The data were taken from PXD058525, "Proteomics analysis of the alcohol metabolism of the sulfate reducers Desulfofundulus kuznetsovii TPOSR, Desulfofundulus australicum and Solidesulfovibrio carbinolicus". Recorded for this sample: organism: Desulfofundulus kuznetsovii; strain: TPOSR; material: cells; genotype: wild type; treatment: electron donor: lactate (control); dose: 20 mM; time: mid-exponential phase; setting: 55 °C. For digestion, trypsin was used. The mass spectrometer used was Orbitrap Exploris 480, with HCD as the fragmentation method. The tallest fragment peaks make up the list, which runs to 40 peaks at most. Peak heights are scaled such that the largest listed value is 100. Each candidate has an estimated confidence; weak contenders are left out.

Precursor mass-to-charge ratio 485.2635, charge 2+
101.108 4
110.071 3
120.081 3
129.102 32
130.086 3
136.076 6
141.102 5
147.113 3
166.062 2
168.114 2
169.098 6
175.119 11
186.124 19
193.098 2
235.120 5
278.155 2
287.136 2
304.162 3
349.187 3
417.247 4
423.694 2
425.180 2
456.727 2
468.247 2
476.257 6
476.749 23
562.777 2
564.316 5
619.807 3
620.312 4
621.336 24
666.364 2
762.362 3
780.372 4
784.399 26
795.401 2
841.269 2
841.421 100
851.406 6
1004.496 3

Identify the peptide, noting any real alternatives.
KGYGFIER, probability 99%

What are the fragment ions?
101.11 is a1, 120.08 is imm F, 136.08 is imm Y, 168.11 is b2-H2O, 169.10 is b2-NH3, 175.12 is y1, 186.12 is b2, 287.14 is y2-NH3, 304.16 is y2, 349.19 is b3, 417.25 is y3, 425.18 is internal GYGF, 476.26 is precursor-H2O++, 476.75 is precursor-NH3++, 564.32 is y4, 621.34 is y5, 666.36 is b6, 784.40 is y6, 795.40 is b7, 841.42 is y7

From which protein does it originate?
Cold-shock protein (GFC01_09890, A0A6N7IR58, Desulfofundulus thermobenzoicus), residues 12 to 19.

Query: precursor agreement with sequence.
The calculated value is m/z 485.2613, and the resulting error is +4.6 ppm.